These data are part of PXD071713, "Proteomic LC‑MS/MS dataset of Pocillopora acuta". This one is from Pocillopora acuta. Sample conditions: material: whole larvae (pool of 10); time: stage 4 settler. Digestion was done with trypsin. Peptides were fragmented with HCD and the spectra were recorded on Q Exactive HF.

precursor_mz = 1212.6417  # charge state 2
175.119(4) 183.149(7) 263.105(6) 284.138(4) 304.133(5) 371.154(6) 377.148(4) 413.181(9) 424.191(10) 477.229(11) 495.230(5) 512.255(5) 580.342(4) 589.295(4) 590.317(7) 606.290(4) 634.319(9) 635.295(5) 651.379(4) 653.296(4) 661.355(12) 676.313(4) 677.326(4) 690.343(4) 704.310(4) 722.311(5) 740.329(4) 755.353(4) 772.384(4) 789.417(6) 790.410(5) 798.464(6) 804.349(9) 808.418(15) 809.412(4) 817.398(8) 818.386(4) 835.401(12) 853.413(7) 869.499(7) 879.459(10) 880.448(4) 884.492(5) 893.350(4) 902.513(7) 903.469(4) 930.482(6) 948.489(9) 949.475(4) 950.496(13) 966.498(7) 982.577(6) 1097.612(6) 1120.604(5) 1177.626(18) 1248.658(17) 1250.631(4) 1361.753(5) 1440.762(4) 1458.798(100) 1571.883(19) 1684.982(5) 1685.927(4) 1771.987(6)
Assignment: YLM[Oxidation]AGTSLLPIAGGIAAFAIDQSK
Posterior probability: 99%
PTMs: oxidation on M3
Molecular formula: C110H178N26O33S
Theoretical neutral mass: 2423.2770 Da
Precursor error: -3.4 ppm
Matched intensity: 64%
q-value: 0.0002
Peak assignments:
int M[Oxidation]AGT	377.148
b3	424.191
y4	477.229
b4	495.230
b6-64	589.295
y5	590.317
b6-18	635.295
b6	653.296
y6	661.355
b7-18	722.311
b7	740.329
b8-64	789.417
y7-18	790.410
y7	808.418
b8-18	835.401
b8	853.413
y8	879.459
b9-18	948.489
y9	950.496
b9	966.498
y11	1120.604
y12	1177.626
y13	1248.658
y14	1361.753
y15	1458.798
y16	1571.883
y17	1684.982
y18	1771.987